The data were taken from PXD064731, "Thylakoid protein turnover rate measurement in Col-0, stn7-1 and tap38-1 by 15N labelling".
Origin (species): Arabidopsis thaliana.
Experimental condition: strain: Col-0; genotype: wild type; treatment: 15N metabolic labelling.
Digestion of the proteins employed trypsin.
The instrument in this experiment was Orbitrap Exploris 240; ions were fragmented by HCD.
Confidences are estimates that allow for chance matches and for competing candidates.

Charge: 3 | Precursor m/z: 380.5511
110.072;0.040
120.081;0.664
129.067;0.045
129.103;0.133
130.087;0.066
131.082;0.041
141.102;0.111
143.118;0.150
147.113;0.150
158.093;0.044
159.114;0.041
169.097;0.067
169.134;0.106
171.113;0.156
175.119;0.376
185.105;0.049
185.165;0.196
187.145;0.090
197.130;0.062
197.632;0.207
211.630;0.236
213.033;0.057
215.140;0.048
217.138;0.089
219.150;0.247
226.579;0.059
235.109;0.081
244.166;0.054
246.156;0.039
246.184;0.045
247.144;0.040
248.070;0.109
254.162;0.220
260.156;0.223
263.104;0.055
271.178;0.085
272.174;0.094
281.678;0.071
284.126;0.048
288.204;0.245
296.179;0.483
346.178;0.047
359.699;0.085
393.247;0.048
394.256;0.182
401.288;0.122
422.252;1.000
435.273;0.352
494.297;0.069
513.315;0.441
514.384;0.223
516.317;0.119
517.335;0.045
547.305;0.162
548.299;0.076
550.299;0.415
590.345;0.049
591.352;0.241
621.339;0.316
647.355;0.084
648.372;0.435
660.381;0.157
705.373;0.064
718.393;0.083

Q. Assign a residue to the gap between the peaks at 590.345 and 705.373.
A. Observed difference: 115.028. Matching residue: aspartate (D). Residue mass: 115.027.

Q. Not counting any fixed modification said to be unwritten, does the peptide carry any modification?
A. The answer is no.

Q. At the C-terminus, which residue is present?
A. Arginine (R)

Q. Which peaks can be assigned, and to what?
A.
* 175.119 = y1 +R
* 288.204 = y2 +L
* 435.273 = y3 +F
* 550.299 = y4 +D
* 621.339 = y5 +A
* 718.393 = y6 +P
* 359.699 = y6(2+)
* 254.162 = b2 +PR
* 422.252 = b4 +PA
* 211.630 = b4(2+)
* 260.156 = b5(2+) +P
* 590.345 = b6 +A
* 705.373 = b7 +D
* 158.093 = y1-NH3
* 271.178 = y2-NH3
* 394.256 = a4
* 141.102 = internal PA-CO
* 169.097 = internal PA
* 235.109 = internal DF-CO
* 263.104 = internal DF
* 284.126 = internal PAD
* 120.081 = F immonium

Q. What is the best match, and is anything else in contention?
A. PRPAPADFLR
Confidence: 99%

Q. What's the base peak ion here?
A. The peak at m/z 422.252 is assigned to b4, which represents the first 4 residues (PRPA), charge 1+.